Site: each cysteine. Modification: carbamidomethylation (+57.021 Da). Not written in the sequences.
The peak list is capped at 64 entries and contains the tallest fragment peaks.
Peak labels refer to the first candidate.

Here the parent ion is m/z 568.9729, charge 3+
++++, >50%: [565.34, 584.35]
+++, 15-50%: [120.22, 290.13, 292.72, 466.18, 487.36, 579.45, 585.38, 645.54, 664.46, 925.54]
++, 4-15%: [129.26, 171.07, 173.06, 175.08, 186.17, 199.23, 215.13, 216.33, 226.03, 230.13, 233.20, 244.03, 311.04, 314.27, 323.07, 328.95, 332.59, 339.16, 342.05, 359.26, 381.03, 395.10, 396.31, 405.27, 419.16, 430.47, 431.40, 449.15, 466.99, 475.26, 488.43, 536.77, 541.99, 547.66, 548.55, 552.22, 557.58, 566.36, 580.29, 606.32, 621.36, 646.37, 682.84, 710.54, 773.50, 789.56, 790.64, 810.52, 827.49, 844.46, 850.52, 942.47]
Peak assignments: y1 = 175.08; y3 = 359.26; y5 = 487.36; y6 = 584.35; y6++ = 292.72; y8 = 827.49; y9 = 942.47; b3 = 395.10; b4 = 466.18; b5 = 565.34; b6 = 664.46; y8-H2O++ = 405.27; b4 13C = 466.99; y6 13C = 585.38
Possible peptides:
#1 (carb)-HTLAVVVDNEPGALAR	0.85
#2 another sequence or form	0.15
Modified residues: carbamylation on the N-terminus; Calculated monoisotopic mass: 1703.8955 Da; Mass error: +0.8 ppm; Bond coverage: 10 of 15; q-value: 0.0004; From protein: Acetolactate synthase small subunit (ilvN, A0A1S1P219); Protein positions: 20-35; Protein's organism: Methylorubrum extorquens; Measured neutral mass: 1703.897 Da

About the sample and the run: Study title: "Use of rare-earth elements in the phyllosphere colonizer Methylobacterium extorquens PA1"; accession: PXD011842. In terms of species, the sample is from Methylorubrum extorquens PA1. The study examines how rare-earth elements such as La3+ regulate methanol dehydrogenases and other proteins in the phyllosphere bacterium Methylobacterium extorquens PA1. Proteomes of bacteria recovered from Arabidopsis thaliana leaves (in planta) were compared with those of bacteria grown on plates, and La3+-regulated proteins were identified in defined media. The sample: strain: PA1; material: bacterial cells. Protease for the digest: trypsin. The instrument in this experiment was Orbitrap Fusion; ions were fragmented by HCD. Low-resolution MS/MS; allow 0.5 m/z on fragment masses.